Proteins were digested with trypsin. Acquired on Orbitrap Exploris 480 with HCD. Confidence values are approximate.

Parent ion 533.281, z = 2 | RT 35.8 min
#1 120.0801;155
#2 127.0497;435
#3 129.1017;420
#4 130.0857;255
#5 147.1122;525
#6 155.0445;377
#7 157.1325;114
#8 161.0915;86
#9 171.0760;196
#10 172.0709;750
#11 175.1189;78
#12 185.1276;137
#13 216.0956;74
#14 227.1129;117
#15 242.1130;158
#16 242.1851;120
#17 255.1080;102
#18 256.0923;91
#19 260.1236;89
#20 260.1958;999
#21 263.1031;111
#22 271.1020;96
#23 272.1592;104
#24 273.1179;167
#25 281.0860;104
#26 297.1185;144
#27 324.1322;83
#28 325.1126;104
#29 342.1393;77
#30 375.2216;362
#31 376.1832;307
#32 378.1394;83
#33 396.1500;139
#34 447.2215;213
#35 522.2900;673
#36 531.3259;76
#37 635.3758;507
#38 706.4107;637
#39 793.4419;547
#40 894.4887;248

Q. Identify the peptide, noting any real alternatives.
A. GNTSAIFDLK
Match probability: 0.99

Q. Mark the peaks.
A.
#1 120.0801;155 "immonium F"
#2 127.0497;435 "n/a"
#3 129.1017;420 "y1-H2O"
#4 130.0857;255 "y1-NH3"
#5 147.1122;525 "y1"
#6 155.0445;377 "b2-NH3"
#7 157.1325;114 "int AI-CO"
#8 161.0915;86 "n/a"
#9 171.0760;196 "n/a"
#10 172.0709;750 "b2"
#11 175.1189;78 "n/a"
#12 185.1276;137 "int AI"
#13 216.0956;74 "int NT"
#14 227.1129;117 "n/a"
#15 242.1130;158 "int TSA-H2O"
#16 242.1851;120 "y2-H2O"
#17 255.1080;102 "b3-H2O"
#18 256.0923;91 "b3-NH3"
#19 260.1236;89 "int TSA"
#20 260.1958;999 "y2"
#21 263.1031;111 "int FD"
#22 271.1020;96 "n/a"
#23 272.1592;104 "int SAI"
#24 273.1179;167 "b3"
#25 281.0860;104 "n/a"
#26 297.1185;144 "n/a"
#27 324.1322;83 "n/a"
#28 325.1126;104 "n/a"
#29 342.1393;77 "b4-H2O"
#30 375.2216;362 "y3"
#31 376.1832;307 "int IFD"
#32 378.1394;83 "n/a"
#33 396.1500;139 "n/a"
#34 447.2215;213 "int AIFD"
#35 522.2900;673 "y4"
#36 531.3259;76 "n/a"
#37 635.3758;507 "y5"
#38 706.4107;637 "y6"
#39 793.4419;547 "y7"
#40 894.4887;248 "y8"

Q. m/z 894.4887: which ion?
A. Ion: y8. m/z: 894.4887. Corresponds to the last 8 residues (TSAIFDLK), charge 1+.